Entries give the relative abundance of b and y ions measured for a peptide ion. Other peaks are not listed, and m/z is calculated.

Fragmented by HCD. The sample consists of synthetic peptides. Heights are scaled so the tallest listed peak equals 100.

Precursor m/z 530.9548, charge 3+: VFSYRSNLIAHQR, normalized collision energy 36
175.119	18	y1
220.622	5	y3 2+
247.144	6	b2
256.140	1	y4 2+
303.178	8	y2
440.236	13	y3
511.274	47	y4
547.812	2	y9 2+
624.358	14	y5
629.344	8	y10 2+
672.860	100	y11 2+
746.394	75	y12 2+
851.485	4	y7
854.416	12	b7
938.517	10	y8
967.500	8	b8

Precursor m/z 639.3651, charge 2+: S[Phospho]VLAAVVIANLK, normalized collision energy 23
147.113	4	y1
260.197	4	y2
267.074	25	b2
374.240	25	y3
380.158	69	b3
445.277	26	y4
449.790	1	y9 2+
451.195	34	b4
506.332	16	y10 2+
522.232	17	b5
558.361	33	y5
621.301	10	b6
657.429	80	y6
720.369	5	b7
756.498	76	y7
827.535	97	y8
833.453	2	b8
898.572	100	y9
904.490	2	b9
1011.656	28	y10
1018.533	1	b10

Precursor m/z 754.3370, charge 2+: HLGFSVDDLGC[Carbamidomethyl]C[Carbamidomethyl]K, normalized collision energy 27
147.113	4	y1
251.150	100	b2
307.143	11	y2
308.172	7	b3
455.240	11	b4
467.174	6	y3
524.196	17	y4
542.272	4	b5
600.755	1	y10 2+
637.280	28	y5
641.341	4	b6
685.808	4	y12 2+
752.307	14	y6
756.367	7	b7
867.333	13	y7
871.394	16	b8
966.402	8	y8
984.479	5	b9
1041.500	3	b10
1053.434	20	y9
1200.502	9	y10
1201.531	10	b11
1257.524	96	y11
1361.561	2	b12
1370.608	20	y12

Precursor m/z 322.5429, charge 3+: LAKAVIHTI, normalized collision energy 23
132.102	10	y1
185.128	4	b2
233.150	19	y2
327.203	4	y6 2+
367.240	12	b7 2+
370.208	23	y3
384.261	6	b4
391.250	22	y7 2+
417.763	43	b8 2+
426.769	100	y8 2+
483.293	19	y4
582.361	15	y5
596.413	8	b6
653.398	70	y6

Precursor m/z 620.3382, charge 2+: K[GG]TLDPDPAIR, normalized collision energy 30
175.119	8	y1
288.203	1	y2
334.690	1	y6 2+
344.193	15	b2
359.240	1	y3
456.293	100	y4
457.277	20	b3
571.320	2	y5
572.304	30	b4
668.373	85	y6
783.400	24	y7
784.384	20	b6
896.484	40	y8
997.531	19	y9
1065.557	2	b9

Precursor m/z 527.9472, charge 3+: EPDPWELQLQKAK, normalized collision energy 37
147.113	98	y1
218.150	55	y2
227.103	12	b2
346.245	52	y3
414.769	17	y7 2+
474.303	57	y4
479.290	12	y8 2+
572.330	26	y9 2+
587.388	100	y5
620.856	76	y10 2+
678.370	12	y11 2+
715.446	48	y6
754.304	7	b6
828.530	74	y7
957.573	67	y8
1143.652	38	y9

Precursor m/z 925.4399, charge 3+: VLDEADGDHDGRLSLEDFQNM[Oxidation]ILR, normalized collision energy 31
175.119	61	y1
213.160	77	b2
288.203	16	y2
328.187	77	b3
662.365	10	y5
740.837	16	b14 2+
797.379	13	b15 2+
854.446	77	y14 2+
861.900	19	b16 2+
911.959	29	y15 2+
919.414	35	b17 2+
937.492	55	y7
980.489	97	y16 2+
992.948	16	b18 2+
1052.519	32	y8
1056.977	16	b19 2+
1066.513	100	y18 2+
1124.027	71	y19 2+
1159.545	68	y20 2+
1181.562	16	y9
1224.066	26	y21 2+
1281.580	97	y22 2+
1338.122	13	y23 2+

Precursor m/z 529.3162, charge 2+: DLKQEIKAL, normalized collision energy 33
132.102	48	y1
203.139	86	y2
229.118	20	b2
307.661	2	b5 2+
331.234	84	y3
357.213	14	b3
415.261	100	y7 2+
428.250	7	b7 2+
444.318	26	y4
463.769	64	b8 2+
471.803	41	y8 2+
485.272	31	b4
573.361	25	y5
614.314	73	b5
701.419	49	y6
727.398	73	b6
829.514	49	y7
855.493	16	b7
926.531	7	b8

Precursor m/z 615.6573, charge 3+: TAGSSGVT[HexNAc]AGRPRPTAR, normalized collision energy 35
173.092	50	b2
175.119	17	y1
230.114	14	b3
246.156	3	y2
317.146	3	b4
349.209	4	y6 2+
444.257	10	y4
643.352	8	y10 2+
697.410	8	y6
721.397	26	y12 2+
749.884	3	b14 2+
764.913	23	y13 2+
808.429	19	y14 2+
836.940	100	y15 2+
872.458	24	y16 2+

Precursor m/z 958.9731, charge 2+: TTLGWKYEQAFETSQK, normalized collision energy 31
147.113	29	y1
203.103	39	b2
275.171	21	y2
362.203	56	y3
373.208	36	b4
463.251	66	y4
559.287	19	b5
592.294	33	y5
679.833	16	y11 2+
727.851	7	b12 2+
739.362	34	y6
772.873	18	y12 2+
801.383	24	y13 2+
810.399	44	y7
850.446	21	b7
857.925	16	y14 2+
908.449	8	y15 2+
938.458	19	y8
979.488	19	b8
1067.500	42	y9
1107.547	13	b9
1178.584	16	b10
1230.564	100	y10
1325.652	8	b11
1358.659	59	y11
1454.695	9	b12
1544.738	13	y12
1601.759	22	y13

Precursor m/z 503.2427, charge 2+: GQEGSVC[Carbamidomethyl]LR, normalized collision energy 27
175.119	6	y1
186.087	60	b2
288.203	6	y2
315.130	9	b3
346.181	1	y6 2+
448.234	25	y3
547.302	15	y4
634.334	15	y5
691.356	67	y6
820.398	100	y7

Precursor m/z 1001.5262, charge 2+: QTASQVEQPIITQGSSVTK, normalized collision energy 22
230.114	4	b2
248.160	4	y2
301.151	4	b3
347.229	2	y3
388.183	4	b4
434.261	2	y4
516.241	4	b5
578.314	9	y6
615.310	13	b6
706.373	6	y7
744.352	9	b7
807.421	32	y8
807.938	4	y15 2+
851.455	2	y16 2+
872.411	31	b8
886.973	9	y17 2+
920.505	14	y9
1082.548	7	b10
1130.642	100	y11
1195.632	13	b11
1258.700	24	y12
1387.743	41	y13
1424.738	2	b13
1486.811	16	y14
1614.870	4	y15
1701.902	8	y16
1754.892	2	b17
1772.939	2	y17